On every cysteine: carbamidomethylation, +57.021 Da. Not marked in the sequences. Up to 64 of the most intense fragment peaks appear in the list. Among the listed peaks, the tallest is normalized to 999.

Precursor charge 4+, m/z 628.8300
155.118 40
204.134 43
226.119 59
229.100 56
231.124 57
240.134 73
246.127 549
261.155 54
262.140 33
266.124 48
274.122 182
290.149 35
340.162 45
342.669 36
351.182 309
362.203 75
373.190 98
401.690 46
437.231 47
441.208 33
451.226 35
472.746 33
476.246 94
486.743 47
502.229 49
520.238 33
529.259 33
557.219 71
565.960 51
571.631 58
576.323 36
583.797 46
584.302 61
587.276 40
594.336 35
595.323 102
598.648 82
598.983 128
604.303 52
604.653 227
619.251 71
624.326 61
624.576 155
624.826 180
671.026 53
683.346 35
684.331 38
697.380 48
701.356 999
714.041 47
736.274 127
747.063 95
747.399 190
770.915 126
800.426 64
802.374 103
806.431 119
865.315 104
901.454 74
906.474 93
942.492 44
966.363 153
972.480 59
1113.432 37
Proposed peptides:
1) CLVEKGDVAFVKHQTVPQNTGGK - confident, 99%
Calculated monoisotopic mass: 2511.2904 Da
Precursor error: +0.2 ppm
Matched intensity: 73%
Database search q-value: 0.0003
Peak labels:
204.13,y2 +GK
261.16,y3 +G
362.20,y4 +T
476.25,y5 +N
604.30,y6 +Q
701.36,y7 +P
351.18,y7++
800.43,y8 +V
583.80,y11++ +HQT
697.38,y13++ +VK
770.92,y14++ +F
671.03,y19+++
714.04,y20+++ +E
747.06,y21+++ +V
274.12,b2 +CL
373.19,b3 +V
502.23,b4 +E
802.37,b7 +KGD
401.69,b7++
451.23,b8++ +V
972.48,b9 +A
486.74,b9++
571.63,b15+++
906.47,b16++ +V
604.65,b16+++
587.28,y6-NH3
683.35,y7-H2O
684.33,y7-NH3
342.67,y7-NH3++
246.13,a2
624.33,precursor-H2O++++
624.58,precursor-NH3++++
226.12,internal PQ
266.12,internal HQ
340.16,internal PQN
441.21,internal PQNT
584.30,y11++ iso1
624.83,precursor-NH3++++ iso1
747.40,y21+++ iso1

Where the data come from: Sample conditions: material: plasma. The peptides result from digestion with trypsin. Precursor fragmentation: HCD.